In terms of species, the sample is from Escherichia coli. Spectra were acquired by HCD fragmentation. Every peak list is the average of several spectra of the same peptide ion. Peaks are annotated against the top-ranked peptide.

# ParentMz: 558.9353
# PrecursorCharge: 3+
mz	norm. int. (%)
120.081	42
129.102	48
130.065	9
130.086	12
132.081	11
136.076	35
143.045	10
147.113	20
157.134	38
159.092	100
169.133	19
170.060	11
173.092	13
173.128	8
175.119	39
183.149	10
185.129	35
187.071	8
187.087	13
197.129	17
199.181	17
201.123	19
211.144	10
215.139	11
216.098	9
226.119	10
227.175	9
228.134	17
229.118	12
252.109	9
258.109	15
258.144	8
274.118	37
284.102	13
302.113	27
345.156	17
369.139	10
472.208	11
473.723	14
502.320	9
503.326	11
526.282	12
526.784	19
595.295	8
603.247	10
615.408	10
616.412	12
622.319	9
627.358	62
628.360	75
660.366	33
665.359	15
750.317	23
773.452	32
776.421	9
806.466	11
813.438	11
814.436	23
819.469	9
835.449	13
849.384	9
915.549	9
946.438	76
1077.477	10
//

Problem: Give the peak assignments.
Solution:
175.12 y1+
472.21 y3+
603.25 y4+
750.32 y5+
849.38 y6+
946.44 y7+
473.72 y7++
1077.48 y8+
185.13 b2+
157.13 a2+
258.11 AAD internal
120.08 imm(F)

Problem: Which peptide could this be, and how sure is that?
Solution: IAADLNMPVFMHC[Carbamidomethyl]R (prob. 99%)